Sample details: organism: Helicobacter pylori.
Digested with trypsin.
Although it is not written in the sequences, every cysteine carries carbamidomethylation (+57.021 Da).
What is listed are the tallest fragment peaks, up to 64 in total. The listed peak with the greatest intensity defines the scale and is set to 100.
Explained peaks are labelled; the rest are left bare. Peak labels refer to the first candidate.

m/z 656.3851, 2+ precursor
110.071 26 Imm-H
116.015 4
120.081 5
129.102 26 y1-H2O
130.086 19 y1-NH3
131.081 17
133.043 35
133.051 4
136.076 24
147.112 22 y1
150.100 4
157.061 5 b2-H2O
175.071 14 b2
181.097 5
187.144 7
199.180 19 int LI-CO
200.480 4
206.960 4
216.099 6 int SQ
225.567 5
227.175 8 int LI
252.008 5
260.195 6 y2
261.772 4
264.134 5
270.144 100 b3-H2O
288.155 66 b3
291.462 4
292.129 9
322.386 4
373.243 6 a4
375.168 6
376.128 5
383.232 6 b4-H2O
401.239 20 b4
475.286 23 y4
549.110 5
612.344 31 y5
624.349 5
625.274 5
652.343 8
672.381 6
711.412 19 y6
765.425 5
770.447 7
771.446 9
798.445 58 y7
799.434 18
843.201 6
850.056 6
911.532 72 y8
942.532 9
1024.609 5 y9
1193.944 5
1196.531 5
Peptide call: SSLILSVHSQIK
How sure: 99%
Modifications: none
Mass error: -0.1 ppm
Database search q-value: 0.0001
Stretches of unproven order: S9-Q10